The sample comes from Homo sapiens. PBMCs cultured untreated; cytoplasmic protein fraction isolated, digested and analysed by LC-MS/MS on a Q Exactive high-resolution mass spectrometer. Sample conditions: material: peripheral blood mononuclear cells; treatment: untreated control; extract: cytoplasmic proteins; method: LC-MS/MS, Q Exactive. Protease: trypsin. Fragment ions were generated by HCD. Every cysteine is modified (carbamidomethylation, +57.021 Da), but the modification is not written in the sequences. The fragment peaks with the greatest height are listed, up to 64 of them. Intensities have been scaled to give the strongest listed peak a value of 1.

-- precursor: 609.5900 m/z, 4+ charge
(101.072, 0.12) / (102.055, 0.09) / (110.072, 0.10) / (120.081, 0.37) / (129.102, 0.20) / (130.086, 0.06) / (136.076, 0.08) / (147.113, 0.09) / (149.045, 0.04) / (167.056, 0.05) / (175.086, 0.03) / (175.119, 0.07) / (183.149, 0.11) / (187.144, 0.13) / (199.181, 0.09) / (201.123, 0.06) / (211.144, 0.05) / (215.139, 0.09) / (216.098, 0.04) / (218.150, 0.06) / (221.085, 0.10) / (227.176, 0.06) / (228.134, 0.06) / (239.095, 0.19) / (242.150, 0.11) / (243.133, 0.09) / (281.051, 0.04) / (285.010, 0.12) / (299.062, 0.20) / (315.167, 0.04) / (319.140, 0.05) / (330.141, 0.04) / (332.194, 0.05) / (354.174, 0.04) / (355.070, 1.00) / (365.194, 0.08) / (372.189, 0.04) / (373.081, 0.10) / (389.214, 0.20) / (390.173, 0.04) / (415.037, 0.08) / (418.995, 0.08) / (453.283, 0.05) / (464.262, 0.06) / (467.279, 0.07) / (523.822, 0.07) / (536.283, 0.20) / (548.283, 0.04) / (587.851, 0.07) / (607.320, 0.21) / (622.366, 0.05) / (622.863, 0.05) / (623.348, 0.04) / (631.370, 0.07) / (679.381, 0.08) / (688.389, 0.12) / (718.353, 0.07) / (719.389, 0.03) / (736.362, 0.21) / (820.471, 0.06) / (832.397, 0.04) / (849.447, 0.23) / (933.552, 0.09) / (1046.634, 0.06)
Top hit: VQHVKDIILQSNPLLEAFGNAK at M+1, 0.85; alternatively VQHVKDIILQSN(deam)PLLEAFGNAK, 0.05
PTMs: none | Elemental formula: C110H180N30O32 | Residues whose order the peaks leave open: V1-Q2, K5-I7, P13-L14
Peak identities, assuming the first:
ion	m/z
imm. Q	101.072
imm. E	102.055
imm. H	110.072
imm. F	120.081
y1-H2O	129.102
y1-NH3	130.086
y1	147.113
internal-PL-CO	183.149
internal-II-CO	199.181
y2-NH3	201.123
internal-PL	211.144
internal-LE-CO	215.139
internal-QS	216.098
y2	218.150
internal-II	227.176
b2	228.134
internal-LQ	242.150
internal-LE	243.133
y3-NH3	315.167
internal-FGN	319.140
internal-QSN	330.141
y3	332.194
b3	365.194
y4-NH3	372.189
y4	389.214
b4	464.262
b8^2	467.279
b9^2	523.822
y5	536.283
b10^2	587.851
y6	607.320
b11-H2O^2	622.366
b11-H2O^2 isotope	622.863
b11^2	631.370
b12-H2O^2	679.381
b12^2	688.389
y7-H2O	718.353
y7	736.362
b7	820.471
y8	849.447
b8	933.552
b9	1046.634